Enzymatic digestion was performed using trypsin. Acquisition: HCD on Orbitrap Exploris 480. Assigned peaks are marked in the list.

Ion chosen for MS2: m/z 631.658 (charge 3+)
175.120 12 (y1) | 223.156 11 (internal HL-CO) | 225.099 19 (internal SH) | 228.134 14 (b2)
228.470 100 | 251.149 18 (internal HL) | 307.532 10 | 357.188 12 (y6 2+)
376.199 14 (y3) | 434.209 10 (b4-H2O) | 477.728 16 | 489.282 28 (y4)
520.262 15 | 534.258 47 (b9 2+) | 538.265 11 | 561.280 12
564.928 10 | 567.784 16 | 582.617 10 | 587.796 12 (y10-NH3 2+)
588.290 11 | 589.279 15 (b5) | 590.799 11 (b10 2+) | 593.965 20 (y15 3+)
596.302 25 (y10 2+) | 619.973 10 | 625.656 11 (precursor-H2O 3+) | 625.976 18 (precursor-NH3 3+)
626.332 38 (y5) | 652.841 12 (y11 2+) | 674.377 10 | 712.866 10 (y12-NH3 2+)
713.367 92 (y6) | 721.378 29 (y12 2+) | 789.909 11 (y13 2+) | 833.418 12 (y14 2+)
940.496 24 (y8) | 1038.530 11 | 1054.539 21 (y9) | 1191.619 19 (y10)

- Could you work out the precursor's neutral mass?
  Evaluating 3 × (m/z − 1.00728) gives 1891.952 Da.

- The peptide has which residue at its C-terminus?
  Arginine, i.e. R.

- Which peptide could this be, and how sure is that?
  - INSHHLHNNISHINSR - 99%